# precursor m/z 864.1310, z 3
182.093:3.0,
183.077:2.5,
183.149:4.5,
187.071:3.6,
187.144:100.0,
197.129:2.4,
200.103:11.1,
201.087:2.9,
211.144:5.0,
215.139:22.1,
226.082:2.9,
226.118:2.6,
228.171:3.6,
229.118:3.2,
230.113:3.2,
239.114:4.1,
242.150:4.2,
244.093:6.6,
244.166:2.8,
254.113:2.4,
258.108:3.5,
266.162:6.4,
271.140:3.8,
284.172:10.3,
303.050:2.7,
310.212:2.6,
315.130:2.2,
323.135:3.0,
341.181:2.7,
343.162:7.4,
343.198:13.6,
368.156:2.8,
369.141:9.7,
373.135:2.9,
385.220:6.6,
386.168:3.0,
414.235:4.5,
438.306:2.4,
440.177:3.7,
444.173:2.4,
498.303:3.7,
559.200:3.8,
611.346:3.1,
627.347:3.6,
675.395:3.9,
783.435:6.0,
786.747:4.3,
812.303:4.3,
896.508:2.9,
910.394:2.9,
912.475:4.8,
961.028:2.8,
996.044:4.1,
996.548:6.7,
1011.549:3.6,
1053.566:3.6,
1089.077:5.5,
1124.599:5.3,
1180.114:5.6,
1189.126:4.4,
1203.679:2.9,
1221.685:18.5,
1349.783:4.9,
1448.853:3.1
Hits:
#1 TIQAADAENEVVKPLVEGVELTHK: 0.99
Calculated monoisotopic mass: 2589.3650 Da; Precursor mass error: +2.4 ppm; Bond coverage: 15 of 23; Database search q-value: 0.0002; Source protein: Protein GrpE (grpE, A0A1V9JW21); Position in protein: 116-139; Order taken from the database: T1-I2, A7-V11, P14-L15, G18-V19, H23-K24
What each peak is:
int AE-H2O: 183.077
int PL-CO: 183.149
int AD: 187.071
a2: 187.144
b2-H2O: 197.129
int QA: 200.103
int AE: 201.087
int PL: 211.144
b2: 215.139
int EN-H2O: 226.082
int VK: 228.171
int EV: 229.118
int TH: 239.114
int IQ: 242.150
int EN: 244.093
int AAD: 258.108
y2-H2O: 266.162
int QAA: 271.140
y2: 284.172
int PLV: 310.212
int AEN: 315.130
int NEV: 343.162
b3: 343.198
int ENE: 373.135
y3: 385.220
int QAAD: 386.168
b4: 414.235
int VKPL: 438.306
int AENE: 444.173
y4: 498.303
y11++: 611.346
y5: 627.347
y12++: 675.395
y7: 783.435
y8: 912.475
y18++: 996.044
y18++ iso1: 996.548
y9: 1011.549
y19++: 1053.566
y20++: 1089.077
y21++: 1124.599
y22-NH3++: 1180.114
y11-H2O: 1203.679
y11: 1221.685
y12: 1349.783
y13: 1448.853

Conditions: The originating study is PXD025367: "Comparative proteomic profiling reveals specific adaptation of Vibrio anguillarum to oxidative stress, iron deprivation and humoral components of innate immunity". The sample was obtained from Vibrio anguillarum. For digestion, trypsin was used. Instrument and fragmentation method: Q Exactive, HCD.